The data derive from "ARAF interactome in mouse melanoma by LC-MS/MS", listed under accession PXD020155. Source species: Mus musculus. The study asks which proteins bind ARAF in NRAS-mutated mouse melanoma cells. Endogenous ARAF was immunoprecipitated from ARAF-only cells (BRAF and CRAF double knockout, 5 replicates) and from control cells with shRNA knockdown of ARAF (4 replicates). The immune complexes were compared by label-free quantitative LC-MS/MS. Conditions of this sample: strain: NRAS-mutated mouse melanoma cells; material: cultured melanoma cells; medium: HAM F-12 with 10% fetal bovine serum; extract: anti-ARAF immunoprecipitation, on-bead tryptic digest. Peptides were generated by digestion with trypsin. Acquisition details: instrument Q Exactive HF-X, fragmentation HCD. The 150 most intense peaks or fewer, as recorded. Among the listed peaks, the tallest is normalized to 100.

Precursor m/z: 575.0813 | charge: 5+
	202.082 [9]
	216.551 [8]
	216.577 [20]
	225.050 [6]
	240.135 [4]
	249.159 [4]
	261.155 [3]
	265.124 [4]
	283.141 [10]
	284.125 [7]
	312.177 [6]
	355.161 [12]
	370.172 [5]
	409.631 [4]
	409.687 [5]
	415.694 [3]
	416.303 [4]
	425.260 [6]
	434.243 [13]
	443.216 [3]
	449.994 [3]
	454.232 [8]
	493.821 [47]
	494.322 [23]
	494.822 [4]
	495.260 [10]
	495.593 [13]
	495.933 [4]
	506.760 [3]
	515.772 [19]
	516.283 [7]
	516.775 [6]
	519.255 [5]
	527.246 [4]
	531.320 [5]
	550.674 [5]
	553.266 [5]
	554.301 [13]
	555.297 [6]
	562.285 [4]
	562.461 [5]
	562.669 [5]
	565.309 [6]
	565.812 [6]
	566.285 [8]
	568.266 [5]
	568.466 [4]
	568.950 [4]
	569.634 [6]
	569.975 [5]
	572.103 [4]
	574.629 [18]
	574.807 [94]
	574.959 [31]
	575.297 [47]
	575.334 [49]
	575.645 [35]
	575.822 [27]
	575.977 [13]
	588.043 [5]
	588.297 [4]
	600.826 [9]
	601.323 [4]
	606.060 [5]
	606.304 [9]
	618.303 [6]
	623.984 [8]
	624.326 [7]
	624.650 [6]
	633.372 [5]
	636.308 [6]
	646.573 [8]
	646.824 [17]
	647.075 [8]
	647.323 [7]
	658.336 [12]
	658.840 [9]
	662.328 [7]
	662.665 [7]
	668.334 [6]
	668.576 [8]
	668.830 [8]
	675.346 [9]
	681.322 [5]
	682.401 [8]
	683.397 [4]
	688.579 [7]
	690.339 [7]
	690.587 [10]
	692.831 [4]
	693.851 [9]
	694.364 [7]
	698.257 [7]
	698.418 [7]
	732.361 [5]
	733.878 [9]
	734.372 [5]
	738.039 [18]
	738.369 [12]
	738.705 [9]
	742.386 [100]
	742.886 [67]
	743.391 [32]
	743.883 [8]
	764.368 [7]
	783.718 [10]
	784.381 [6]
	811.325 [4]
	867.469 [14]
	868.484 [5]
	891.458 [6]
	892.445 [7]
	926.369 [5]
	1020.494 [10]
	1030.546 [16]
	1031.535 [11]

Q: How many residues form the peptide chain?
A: Number of residues: 27.

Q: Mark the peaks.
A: 312.177 = y(2) +HR; 425.260 = y(3) +I; 554.301 = y(4) +E; 682.401 = y(5) +K; 867.469 = y(7) +GQ; 434.243 = y(7)(2+); 1030.546 = y(8) +Y; 515.772 = y(8)(2+); 565.309 = y(9)(2+) +V; 600.826 = y(10)(2+) +A; 658.336 = y(11)(2+) +D; 693.851 = y(12)(2+) +A; 742.386 = y(13)(2+) +P; 495.260 = y(13)(3+); 623.984 = y(17)(3+); 662.328 = y(18)(3+) +D; 738.039 = y(21)(3+) +GGL; 783.718 = y(22)(3+) +H; 202.082 = b(2) +NS; 506.760 = y(8)-18(2+); 733.878 = y(13)-17(2+); 284.125 = internal PAD; 355.161 = internal PADA; 495.593 = y(13)(3+) iso1; 565.812 = y(9)(2+) iso1; 601.323 = y(10)(2+) iso1; 658.840 = y(11)(2+) iso1; 662.665 = y(18)(3+) iso1; 738.369 = y(21)(3+) iso1; 738.705 = y(21)(3+) iso2; 742.886 = y(13)(2+) iso1; 743.391 = y(13)(2+) iso2

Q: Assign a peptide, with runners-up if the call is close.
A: NSSYAHGGLDSNGKPADAVYGQKEIHR (confident, 99%)

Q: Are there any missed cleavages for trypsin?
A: 1 skipped, after K23.